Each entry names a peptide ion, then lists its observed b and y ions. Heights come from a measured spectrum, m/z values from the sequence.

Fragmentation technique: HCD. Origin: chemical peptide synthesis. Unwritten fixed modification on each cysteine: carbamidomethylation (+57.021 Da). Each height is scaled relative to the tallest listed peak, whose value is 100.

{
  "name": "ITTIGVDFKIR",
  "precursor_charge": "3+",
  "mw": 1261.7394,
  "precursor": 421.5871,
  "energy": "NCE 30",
  "MZ": [175.119, 215.139, 282.187, 288.203, 339.700, 389.235, 416.298, 417.745, 474.287, 488.279, 524.811, 544.821, 563.366, 575.335, 678.393, 777.462, 834.483, 947.567],
  "RelativeIntensity": [4, 24, 14, 9, 5, 6, 8, 33, 27, 2, 11, 3, 22, 10, 35, 11, 100, 18],
  "ann": ["y1", "b2", "y4^2", "y2", "y5^2", "y6^2", "y3", "y7^2", "y8^2", "b9^2", "y9^2", "b10^2", "y4", "y10^2", "y5", "y6", "y7", "y8"]
}

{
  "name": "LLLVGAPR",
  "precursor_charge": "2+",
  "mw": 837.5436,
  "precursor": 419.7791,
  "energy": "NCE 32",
  "MZ": [175.119, 227.175, 250.153, 272.172, 340.259, 343.209, 400.230, 499.299, 612.383, 725.467],
  "RelativeIntensity": [6, 69, 2, 7, 10, 4, 87, 76, 100, 10],
  "ann": ["y1", "b2", "y5^2", "y2", "b3", "y3", "y4", "y5", "y6", "y7"]
}

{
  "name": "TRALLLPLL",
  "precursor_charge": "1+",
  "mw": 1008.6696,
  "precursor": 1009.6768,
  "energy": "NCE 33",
  "MZ": [258.156, 342.239, 442.277, 455.323, 555.361, 668.445, 878.582],
  "RelativeIntensity": [21, 62, 16, 19, 54, 100, 27],
  "ann": ["b2", "y3", "b4", "y4", "b5", "b6", "b8"]
}

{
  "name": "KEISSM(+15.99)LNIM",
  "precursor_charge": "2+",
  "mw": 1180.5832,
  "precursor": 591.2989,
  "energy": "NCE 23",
  "MZ": [150.058, 263.142, 346.668, 371.229, 377.185, 403.210, 458.261, 460.231, 490.269, 516.773, 545.293, 637.305, 692.328, 724.337, 805.412, 811.369, 919.455, 924.453, 1032.539],
  "RelativeIntensity": [38, 30, 3, 19, 4, 5, 7, 61, 2, 87, 5, 1, 13, 3, 20, 8, 100, 2, 58],
  "ann": ["y1", "y2", "b6^2", "b3", "y3", "b7^2", "b4", "b8^2", "y4", "b9^2", "b5", "y5", "b6", "y6", "b7", "y7", "b8", "y8", "b9"]
}